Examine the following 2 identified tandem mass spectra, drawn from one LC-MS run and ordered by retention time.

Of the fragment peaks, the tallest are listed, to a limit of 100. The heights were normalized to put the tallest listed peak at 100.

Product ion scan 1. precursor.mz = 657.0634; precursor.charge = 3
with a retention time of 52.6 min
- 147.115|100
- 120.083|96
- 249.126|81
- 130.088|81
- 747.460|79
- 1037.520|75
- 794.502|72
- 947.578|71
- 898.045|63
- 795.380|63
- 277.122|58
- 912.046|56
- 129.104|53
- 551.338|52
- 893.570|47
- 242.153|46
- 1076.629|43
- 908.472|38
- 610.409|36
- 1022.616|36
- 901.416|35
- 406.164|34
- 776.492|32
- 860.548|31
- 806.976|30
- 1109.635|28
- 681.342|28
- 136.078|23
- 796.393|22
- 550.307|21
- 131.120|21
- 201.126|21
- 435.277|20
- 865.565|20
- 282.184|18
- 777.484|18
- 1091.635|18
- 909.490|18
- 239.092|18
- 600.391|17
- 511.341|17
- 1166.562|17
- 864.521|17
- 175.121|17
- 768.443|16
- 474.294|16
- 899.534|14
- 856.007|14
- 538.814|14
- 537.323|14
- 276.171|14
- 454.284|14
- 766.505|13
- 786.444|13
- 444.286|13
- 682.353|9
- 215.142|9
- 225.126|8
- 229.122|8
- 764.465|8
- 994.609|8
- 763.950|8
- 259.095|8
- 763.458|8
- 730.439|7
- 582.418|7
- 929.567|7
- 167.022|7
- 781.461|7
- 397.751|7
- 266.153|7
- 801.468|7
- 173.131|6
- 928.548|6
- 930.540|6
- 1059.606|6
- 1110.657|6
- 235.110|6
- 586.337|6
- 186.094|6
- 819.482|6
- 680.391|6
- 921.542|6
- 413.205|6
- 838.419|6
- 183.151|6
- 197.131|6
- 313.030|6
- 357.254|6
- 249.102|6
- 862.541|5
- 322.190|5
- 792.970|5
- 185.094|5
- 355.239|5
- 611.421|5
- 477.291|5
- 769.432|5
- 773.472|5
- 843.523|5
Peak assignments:
ion	m/z
F immonium	120.083
y1-H2O	129.104
y1-NH3	130.088
y1	147.115
internal SL-CO	173.131
internal PS	185.094
internal VP	197.131
internal SL	201.126
b2-NH3	225.126
internal VE	229.122
b2	242.153
b3	355.239
y3	357.254
b7++	397.751
internal PSVE	413.205
y4	444.286
internal RSPI	454.284
y8++	474.294
b4	511.341
y9++	538.814
a5	582.418
y5	600.391
b5	610.409
y12++	680.391
y6-NH3	730.439
y6	747.460
b13++	763.458
a7	766.505
b7-H2O	776.492
b7-NH3	777.484
b7	794.502
b14++	806.976
y7-NH3	843.523
y15-NH3++	856.007
y7	860.548
y15++	864.521
b8	893.570
b16++	912.046
y16++	928.548
y8-H2O	929.567
y8-NH3	930.540
y8	947.578
b9	1022.616
y9-NH3	1059.606
y9	1076.629
b10-H2O	1091.635
b10	1109.635
First choice: LQLRVPSVESLFRSPIK
Probability: 0.99
Error: +8.3 ppm; Explained intensity: 56%; Backbone bonds with an ion: 14 of 16; From protein: Golgin subfamily A member 4 (GOLGA4, Q13439)

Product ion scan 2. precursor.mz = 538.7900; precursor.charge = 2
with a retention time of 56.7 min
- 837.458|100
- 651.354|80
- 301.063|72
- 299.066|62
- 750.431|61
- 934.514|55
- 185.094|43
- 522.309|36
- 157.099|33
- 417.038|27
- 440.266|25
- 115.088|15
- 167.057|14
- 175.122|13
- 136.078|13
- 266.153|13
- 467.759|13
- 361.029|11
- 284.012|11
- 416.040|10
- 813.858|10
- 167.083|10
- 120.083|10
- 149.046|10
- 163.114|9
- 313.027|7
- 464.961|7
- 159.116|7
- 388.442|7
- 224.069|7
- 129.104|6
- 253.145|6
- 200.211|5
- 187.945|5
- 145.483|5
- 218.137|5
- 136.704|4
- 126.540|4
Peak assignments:
ion	m/z
a1	115.088
F immonium	120.083
y1	175.122
y4-NH3++	253.145
y8++	467.759
y4	522.309
y5	651.354
y6	750.431
y7	837.458
y8	934.514
First choice: (+43.01)-VPSVESLFR
Probability: 0.90
Error: -0.7 ppm; Explained intensity: 47%; Backbone bonds with an ion: 6 of 8; From protein: Golgin subfamily A member 4 (GOLGA4, Q13439)

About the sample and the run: Organism: Homo sapiens. The digest was prepared with trypsin. The technique used to fragment the peptides was HCD.